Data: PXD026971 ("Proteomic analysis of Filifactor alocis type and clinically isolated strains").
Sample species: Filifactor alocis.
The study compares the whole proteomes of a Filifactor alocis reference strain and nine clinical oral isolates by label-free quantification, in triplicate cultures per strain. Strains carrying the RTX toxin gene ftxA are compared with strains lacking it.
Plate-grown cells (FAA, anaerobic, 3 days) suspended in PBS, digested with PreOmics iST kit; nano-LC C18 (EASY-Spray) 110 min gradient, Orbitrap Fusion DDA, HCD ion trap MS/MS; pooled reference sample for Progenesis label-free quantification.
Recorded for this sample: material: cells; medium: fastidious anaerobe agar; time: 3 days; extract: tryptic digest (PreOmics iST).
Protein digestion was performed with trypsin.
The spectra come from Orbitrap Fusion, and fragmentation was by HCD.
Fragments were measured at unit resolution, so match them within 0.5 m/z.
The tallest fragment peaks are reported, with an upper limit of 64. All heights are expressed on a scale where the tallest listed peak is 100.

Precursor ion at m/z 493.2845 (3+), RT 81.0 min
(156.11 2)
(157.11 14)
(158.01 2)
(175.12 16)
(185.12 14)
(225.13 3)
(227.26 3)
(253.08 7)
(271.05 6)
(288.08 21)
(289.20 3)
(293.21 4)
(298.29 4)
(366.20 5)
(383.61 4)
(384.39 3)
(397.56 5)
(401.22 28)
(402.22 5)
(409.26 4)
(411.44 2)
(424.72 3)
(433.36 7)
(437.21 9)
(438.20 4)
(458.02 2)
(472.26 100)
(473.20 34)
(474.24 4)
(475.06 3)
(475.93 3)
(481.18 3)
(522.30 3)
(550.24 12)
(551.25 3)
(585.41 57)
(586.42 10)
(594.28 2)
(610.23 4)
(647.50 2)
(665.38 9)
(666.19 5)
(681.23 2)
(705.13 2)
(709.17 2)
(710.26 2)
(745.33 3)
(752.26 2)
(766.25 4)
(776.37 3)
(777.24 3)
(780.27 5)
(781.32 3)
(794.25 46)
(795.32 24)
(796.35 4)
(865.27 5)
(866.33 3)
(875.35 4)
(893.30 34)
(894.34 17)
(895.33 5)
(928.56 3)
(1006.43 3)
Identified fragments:
175.12 → y1 +R
288.08 → y2 +I
401.22 → y3 +I
472.26 → y4 +A
585.41 → y5 +I
928.56 → y8 +DEV
185.12 → b2 +AI
437.21 → b4 +DH
550.24 → b5 +I
665.38 → b6 +D
794.25 → b7 +E
893.30 → b8 +V
1006.43 → b9 +I
157.11 → a2 or y1-H2O
402.22 → y3 13C
473.20 → y4 13C
551.25 → b5 13C
586.42 → y5 13C
666.19 → b6 13C
795.32 → b7 13C
894.34 → b8 13C
Proposed peptides:
- AIDHIDEVIAIIR (0.99)
Chemical formula: C66H112N18O20
Monoisotopic mass: 1476.8300 Da
Explained intensity: 76%
Backbone bonds with an ion: 10 of 12
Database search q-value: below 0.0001
Protein match: DNA gyrase subunit A (gyrA, D6GSU6)
Location: 387-399
Taxon: Filifactor alocis
Order not fixed by the main ion series: A1-I2, D3-H4